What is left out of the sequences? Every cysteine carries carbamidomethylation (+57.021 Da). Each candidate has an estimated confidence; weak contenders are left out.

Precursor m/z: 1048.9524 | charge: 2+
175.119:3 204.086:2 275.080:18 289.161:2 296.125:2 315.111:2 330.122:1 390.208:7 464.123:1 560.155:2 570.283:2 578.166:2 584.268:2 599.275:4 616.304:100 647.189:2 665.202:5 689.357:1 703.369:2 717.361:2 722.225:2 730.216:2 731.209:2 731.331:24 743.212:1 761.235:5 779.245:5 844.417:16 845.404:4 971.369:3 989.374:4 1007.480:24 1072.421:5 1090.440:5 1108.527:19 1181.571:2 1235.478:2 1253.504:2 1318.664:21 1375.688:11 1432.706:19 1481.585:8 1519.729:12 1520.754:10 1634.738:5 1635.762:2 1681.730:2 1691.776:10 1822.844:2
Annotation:
* 175.12 = y1 +R
* 289.16 = y2 +N
* 390.21 = y3 +T
* 616.30 = y5 +PE
* 731.33 = y6 +D
* 844.42 = y7 +L
* 1007.48 = y8 +Y
* 1108.53 = y9 +T
* 989.37 = b11
* 1090.44 = b12 +T
* 1253.50 = b13 +Y
* 1481.59 = b15 +LD
* 599.28 = y5-NH3
* 971.37 = b11-H2O
* 1072.42 = b12-H2O
* 1235.48 = b13-H2O
* 464.12 = int(CMGD)
Call: GACMGDSGGPVTYLDPETNR
ID confidence: 90%
Chemical formula: C85H133N25O33S2
Calculated mass: 2095.8939 Da
Mass error: -1.7 ppm
Bonds covered: 8 of 19
From protein: Peptidase S1 domain-containing protein (NEZAVI_LOCUS11551, A0A9P0MSC8)
Species: Nezara viridula
Residues the ladder does not order: G1-V11, P16-E17

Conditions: The sample was obtained from Nezara viridula. Recorded for this sample: material: salivary glands; sex and stage: mature female; extract: soluble protein extract, trypsin digest. Digestion of the proteins employed trypsin. Instrument of acquisition: Q Exactive Plus.